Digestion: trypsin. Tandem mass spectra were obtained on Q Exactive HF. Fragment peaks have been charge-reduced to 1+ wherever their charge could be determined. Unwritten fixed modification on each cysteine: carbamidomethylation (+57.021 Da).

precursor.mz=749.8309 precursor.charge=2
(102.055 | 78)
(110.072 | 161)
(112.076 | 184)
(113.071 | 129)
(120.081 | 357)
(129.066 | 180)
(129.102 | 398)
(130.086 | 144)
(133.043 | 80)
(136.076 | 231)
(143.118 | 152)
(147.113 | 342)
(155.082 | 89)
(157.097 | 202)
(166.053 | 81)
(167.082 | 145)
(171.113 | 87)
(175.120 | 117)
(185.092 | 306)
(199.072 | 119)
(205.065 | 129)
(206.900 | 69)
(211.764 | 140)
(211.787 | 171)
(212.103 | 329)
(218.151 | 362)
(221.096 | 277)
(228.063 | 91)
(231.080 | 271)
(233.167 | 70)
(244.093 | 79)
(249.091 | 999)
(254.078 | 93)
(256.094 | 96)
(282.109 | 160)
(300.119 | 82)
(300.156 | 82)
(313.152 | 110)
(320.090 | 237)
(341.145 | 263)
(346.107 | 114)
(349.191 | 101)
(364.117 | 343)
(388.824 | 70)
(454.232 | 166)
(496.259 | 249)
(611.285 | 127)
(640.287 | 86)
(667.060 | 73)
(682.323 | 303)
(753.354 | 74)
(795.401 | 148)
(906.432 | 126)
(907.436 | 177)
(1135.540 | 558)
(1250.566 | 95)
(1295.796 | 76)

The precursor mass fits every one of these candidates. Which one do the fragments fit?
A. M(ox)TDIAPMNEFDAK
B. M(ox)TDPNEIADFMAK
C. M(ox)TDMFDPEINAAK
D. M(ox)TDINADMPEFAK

Candidate B.

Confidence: confident
Peak labels: immonium E 102.055, immonium F 120.081, y1-18 129.102, y1-17 130.086, y1 147.113, b2-64 185.092, int PN 212.103, y2 218.151, a2 221.096, b2-18 231.080, int NE 244.093, b2 249.091, b3-64 300.119, int IAD 300.156, int PNE 341.145, b3-18 346.107, y3 349.191, b3 364.117, int PNEI 454.232, y4 496.259, y5 611.285, y6 682.323, y7 795.401, y8-18 906.432, y8-17 907.436, y10 1135.540, y11 1250.566